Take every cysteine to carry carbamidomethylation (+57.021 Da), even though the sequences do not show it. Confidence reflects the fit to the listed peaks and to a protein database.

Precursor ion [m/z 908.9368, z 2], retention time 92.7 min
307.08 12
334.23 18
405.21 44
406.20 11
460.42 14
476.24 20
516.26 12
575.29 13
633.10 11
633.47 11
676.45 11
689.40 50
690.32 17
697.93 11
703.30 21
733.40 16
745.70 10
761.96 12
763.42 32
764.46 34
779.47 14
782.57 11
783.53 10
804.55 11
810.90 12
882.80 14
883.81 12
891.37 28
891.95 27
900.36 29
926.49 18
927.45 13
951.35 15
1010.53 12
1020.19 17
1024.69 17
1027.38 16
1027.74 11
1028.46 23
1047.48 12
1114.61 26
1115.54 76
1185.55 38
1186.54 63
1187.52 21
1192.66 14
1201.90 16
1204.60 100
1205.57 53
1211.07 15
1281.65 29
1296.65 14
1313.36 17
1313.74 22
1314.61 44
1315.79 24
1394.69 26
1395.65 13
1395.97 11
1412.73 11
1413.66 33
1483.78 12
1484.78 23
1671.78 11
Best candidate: WFAVQASTYSTDALEK, 0.99
Chemical formula: C83H121N19O27; Calculated mass: 1815.8679 Da; Precursor error: -4.9 ppm; Bonds covered: 11 of 15; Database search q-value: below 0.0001; Protein match: Aminopeptidase N (AB1Y20_007280, A0AB34IX24); Order not shown by the fragments: W1-F2, A13-K16
Explained peaks:
b2	334.23
b3	405.21
b3 iso1	406.20
y4	460.42
a4	476.24
y5	575.29
y6	676.45
b6	703.30
y7	763.42
b8	891.37
y8	926.49
y8 iso1	927.45
y9-NH3	1010.53
y9	1027.38
y10	1114.61
y11	1185.55
y12-NH3	1296.65
y12	1313.74
y13-H2O	1394.69
y13-H2O iso1	1395.65
y13	1412.73
y14	1483.78

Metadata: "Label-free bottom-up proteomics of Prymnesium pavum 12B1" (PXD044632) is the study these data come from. The sample was obtained from Prymnesium parvum. Sample conditions: strain: 12B1; material: lyophilized cell pellet; extract: tryptic peptides (urea/SDS lysate). The digestion used trypsin. Fragmentation: CID; instrument: Orbitrap Fusion. Expect fragment mass errors of up to 0.5 m/z.